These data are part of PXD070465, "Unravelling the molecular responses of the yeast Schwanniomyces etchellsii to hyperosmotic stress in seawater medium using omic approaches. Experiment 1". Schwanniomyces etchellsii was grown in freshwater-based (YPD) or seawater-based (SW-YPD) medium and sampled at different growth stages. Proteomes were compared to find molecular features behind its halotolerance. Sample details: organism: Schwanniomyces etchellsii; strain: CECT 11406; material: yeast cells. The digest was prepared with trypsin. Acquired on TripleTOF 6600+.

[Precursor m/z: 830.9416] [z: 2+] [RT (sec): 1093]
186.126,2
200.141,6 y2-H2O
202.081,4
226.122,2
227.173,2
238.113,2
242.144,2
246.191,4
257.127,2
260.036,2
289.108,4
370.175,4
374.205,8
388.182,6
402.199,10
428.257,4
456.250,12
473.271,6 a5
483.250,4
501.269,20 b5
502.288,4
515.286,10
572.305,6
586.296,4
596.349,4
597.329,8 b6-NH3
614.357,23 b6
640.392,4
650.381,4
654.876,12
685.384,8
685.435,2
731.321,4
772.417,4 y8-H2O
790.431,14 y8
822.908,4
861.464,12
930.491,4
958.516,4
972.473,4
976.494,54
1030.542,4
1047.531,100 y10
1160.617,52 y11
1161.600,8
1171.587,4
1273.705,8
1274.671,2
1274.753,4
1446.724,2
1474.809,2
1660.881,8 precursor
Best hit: SVEGKLQEVSELSGAK
How sure: weak